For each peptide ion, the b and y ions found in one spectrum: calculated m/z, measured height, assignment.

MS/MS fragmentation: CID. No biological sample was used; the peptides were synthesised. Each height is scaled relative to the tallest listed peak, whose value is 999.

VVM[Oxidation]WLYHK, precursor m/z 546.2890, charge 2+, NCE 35
199.14;98 (b2)
284.17;78 (y2)
346.18;196 (b3)
447.24;999 (y3)
473.24;118 (b7 2+)
496.75;333 (y7 2+)
532.26;59 (b4)
560.32;137 (y4)
645.34;98 (b5)
746.40;509 (y5)
808.41;78 (b6)
893.43;548 (y6)
945.47;157 (b7)
992.50;20 (y7)

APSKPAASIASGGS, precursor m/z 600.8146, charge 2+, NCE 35
220.09;35 (y3)
256.13;81 (b3)
307.12;244 (y4)
378.16;244 (y5)
384.22;197 (b4)
412.24;93 (b9 2+)
447.76;128 (b10 2+)
473.25;174 (y11 2+)
481.28;70 (b5)
491.25;372 (y6)
516.77;116 (y12 2+)
519.78;302 (b12 2+)
548.29;383 (b13 2+)
552.31;337 (b6)
565.30;534 (y13 2+)
578.28;476 (y7)
623.35;349 (b7)
649.32;70 (y8)
710.38;232 (b8)
720.35;23 (y9)
817.41;476 (y10)
823.47;883 (b9)
894.50;999 (b10)
945.50;58 (y11)
981.54;325 (b11)
1032.53;163 (y12)
1038.56;93 (b12)
1095.58;35 (b13)

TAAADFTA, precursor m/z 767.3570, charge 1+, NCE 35
244.13;30 (b3)
315.17;30 (b4)
338.17;20 (y3)
430.19;250 (b5)
453.20;40 (y4)
524.24;90 (y5)
577.26;999 (b6)
595.27;220 (y6)
678.31;929 (b7)

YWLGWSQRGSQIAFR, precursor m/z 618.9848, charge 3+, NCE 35
322.19;70 (y2)
350.15;180 (b2)
393.22;20 (y3)
463.23;40 (b3)
467.76;10 (y8 2+)
506.31;30 (y4)
520.26;20 (b4)
531.79;30 (y9 2+)
539.27;20 (b8 2+)
567.78;20 (b9 2+)
575.31;170 (y10 2+)
634.37;10 (y5)
668.35;60 (y11 2+)
675.32;20 (b11 2+)
696.86;280 (y12 2+)
706.33;40 (b5)
753.40;999 (y13 2+)
778.42;10 (y7)
846.44;60 (y14 2+)

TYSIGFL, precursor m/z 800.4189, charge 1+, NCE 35
265.12;62 (b2)
279.17;62 (y2)
336.19;78 (y3)
352.15;62 (b3)
449.28;375 (y4)
465.23;94 (b4)
522.26;187 (b5)
536.31;593 (y5)
669.32;999 (b6)
699.37;47 (y6)

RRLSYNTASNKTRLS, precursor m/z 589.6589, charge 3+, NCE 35
213.65;29 (b3 2+)
257.17;29 (b4 2+)
313.21;44 (b2)
338.70;29 (b5 2+)
359.71;29 (y6 2+)
375.24;59 (y3)
395.72;132 (b6 2+)
403.23;73 (y7 2+)
426.29;29 (b3)
438.75;103 (y8 2+)
446.24;162 (b7 2+)
476.28;279 (y4)
481.76;162 (b8 2+)
489.27;118 (y9 2+)
513.33;59 (b4)
525.28;162 (b9 2+)
546.29;220 (y10 2+)
582.30;162 (b10 2+)
604.38;132 (y5)
627.83;15 (y11 2+)
646.35;264 (b11 2+)
671.34;15 (y12 2+)
676.39;29 (b5)
696.87;29 (b12 2+)
718.42;206 (y6)
727.88;29 (y13 2+)
774.92;29 (b13 2+)
790.43;44 (b6)
805.45;485 (y7)
831.46;44 (b14 2+)
876.49;176 (y8)
891.48;44 (b7)
962.52;15 (b8)
977.54;999 (y9)
1254.64;15 (y11)

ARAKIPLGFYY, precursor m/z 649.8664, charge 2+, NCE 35
228.15;30 (b2)
299.18;20 (b3)
319.21;50 (b6 2+)
345.14;220 (y2)
375.75;20 (b7 2+)
404.26;10 (b8 2+)
427.28;120 (b4)
477.80;440 (b9 2+)
492.21;30 (y3)
536.30;50 (y9 2+)
540.36;689 (b5)
549.23;40 (y4)
559.33;999 (b10 2+)
614.35;40 (y10 2+)
637.41;40 (b6)
750.50;240 (b7)
759.37;729 (y6)
807.52;170 (b8)
872.46;70 (y7)
954.59;290 (b9)
1000.55;10 (y8)
1071.59;40 (y9)
1117.65;30 (b10)

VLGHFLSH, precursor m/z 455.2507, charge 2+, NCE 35
156.08;290 (y1)
213.16;240 (b2)
243.11;100 (y2)
270.18;50 (b3)
320.66;150 (y5 2+)
334.20;20 (b6 2+)
349.17;679 (y6 2+)
356.19;90 (y3)
377.72;30 (b7 2+)
405.72;569 (y7 2+)
407.24;170 (b4)
503.26;230 (y4)
554.31;70 (b5)
640.32;100 (y5)
667.39;90 (b6)
697.34;999 (y6)
754.42;350 (b7)
810.43;50 (y7)